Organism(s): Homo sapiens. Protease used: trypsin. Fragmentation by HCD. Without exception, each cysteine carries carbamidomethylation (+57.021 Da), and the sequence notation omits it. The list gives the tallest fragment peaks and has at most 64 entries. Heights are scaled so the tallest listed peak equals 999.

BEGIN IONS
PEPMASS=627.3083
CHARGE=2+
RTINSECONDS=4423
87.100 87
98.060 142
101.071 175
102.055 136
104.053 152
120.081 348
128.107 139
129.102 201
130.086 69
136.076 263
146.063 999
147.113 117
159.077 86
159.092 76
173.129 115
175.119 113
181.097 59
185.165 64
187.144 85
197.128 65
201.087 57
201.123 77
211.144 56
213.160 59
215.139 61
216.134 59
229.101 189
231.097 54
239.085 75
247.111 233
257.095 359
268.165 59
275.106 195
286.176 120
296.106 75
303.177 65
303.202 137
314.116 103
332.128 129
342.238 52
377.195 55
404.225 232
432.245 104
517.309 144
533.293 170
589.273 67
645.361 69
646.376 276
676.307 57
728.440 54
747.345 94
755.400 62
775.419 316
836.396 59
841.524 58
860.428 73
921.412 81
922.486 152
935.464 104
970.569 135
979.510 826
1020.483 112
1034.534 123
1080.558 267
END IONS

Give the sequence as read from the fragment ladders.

Since the precursor at m/z 627.3083 has charge 2+, its neutral mass is 1252.602 Da.

Start at 19.018 (water plus a proton) and follow the y series from the C-terminus:
y1 147.113: +128.095 = K
y? 303.202: +156.089 = possibly R, or G + V (order not shown)
y? 432.245: +129.043 = E
y? 533.293: +101.048 = T
y? 646.376: +113.083 = L/I
y? 775.419: +129.043 = E
y? 922.486: +147.067 = F
y? 979.510: +57.024 = G
y? 1080.558: +101.048 = T
Between the last y ion and the whole peptide (MH+): 173.05 = M with the terminal +42.01

b fragments, read from the N-terminus, starting with one proton (1.007):
b2 275.106: +274.099 = a gap consistent with H + H
b3 332.128: +57.022 = G

Putting the steps together: (ac)-MTGFELTE(156.089 Da)K. This is not a full sequence. Mass does not tell L from I, so L stands for either.

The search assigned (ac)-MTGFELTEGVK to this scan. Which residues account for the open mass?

GV accounts for the 156.089 gap (calc. 156.090).
Its calculated mass is 1252.601 Da, and the precursor gives 1252.602.

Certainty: 0.99
Peak identities: imm. E 102.06, imm. M 104.05, imm. F 120.08, y1-H2O 129.10, y1-NH3 130.09, a1 146.06, y1 147.11, internal TG 159.08, internal LT-CO 187.14, internal LT-H2O 197.13, internal LT 215.14, internal TE 231.10, a2 247.11, b2-H2O 257.10, b2 275.11, y3-NH3 286.18, y3 303.20, b3-H2O 314.12, b3 332.13, y4 432.25, y5 533.29, y6 646.38, y7 775.42, y8 922.49, y9 979.51, y10 1080.56